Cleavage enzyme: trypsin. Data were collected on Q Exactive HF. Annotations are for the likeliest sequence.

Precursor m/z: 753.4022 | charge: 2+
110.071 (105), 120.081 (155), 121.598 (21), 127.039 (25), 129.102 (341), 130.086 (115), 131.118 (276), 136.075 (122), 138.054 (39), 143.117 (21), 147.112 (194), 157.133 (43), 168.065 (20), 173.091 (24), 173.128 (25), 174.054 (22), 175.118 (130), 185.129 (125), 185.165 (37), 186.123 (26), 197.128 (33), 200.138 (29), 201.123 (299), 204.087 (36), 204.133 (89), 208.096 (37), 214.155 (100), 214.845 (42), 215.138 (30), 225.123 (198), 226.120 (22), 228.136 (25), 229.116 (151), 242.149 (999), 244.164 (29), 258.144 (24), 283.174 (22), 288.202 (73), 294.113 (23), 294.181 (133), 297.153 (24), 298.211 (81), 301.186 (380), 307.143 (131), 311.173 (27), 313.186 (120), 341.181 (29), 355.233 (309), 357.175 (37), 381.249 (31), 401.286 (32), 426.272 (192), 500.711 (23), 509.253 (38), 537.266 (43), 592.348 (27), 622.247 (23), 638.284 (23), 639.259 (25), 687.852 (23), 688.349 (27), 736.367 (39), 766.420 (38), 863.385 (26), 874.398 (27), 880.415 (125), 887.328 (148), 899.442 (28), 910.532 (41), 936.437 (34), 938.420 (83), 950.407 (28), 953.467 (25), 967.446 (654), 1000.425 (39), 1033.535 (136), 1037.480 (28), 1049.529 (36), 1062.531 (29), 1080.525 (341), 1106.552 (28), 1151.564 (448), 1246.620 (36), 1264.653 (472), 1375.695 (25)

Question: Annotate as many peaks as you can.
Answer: y1 +K 147.112; y2 +F 294.181; y4 +QD 537.266; y7 +QSQ 880.415; y8 +S 967.446; y9 +L 1080.525; y10 +A 1151.564; y11 +L 1264.653; b2 +LQ 242.149; b3 +L 355.233; b4 +A 426.272; y1-H2O 129.102; y1-NH3 130.086; y7-NH3 863.385; y9-H2O 1062.531; y12-NH3 1375.695; y12-H2O²⁺ 687.852; y12-NH3²⁺ 688.349; b2-NH3 225.123; a2 214.155; int(LA-CO) 157.133; int(LS-CO) 173.128; int(LA) 185.129; int(LS) 201.123; int(LAL) 298.211; int(QLA) 313.186; F immonium 120.081

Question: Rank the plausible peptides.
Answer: LQLALSQSQQDFK
Probability: 0.99
Competing matches: n/a

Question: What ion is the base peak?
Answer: m/z 242.149 corresponds to b2, i.e. the first 2 residues (LQ), charge 1+.

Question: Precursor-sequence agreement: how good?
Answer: The theoretical m/z is 753.4016, which gives an error of +0.9 ppm.

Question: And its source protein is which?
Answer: ENTH domain-containing protein (A0A7M7J1J8), residues 247 to 259; the same sequence is also encoded elsewhere (other genes: 6).

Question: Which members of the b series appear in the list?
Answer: b2, b3 and b4.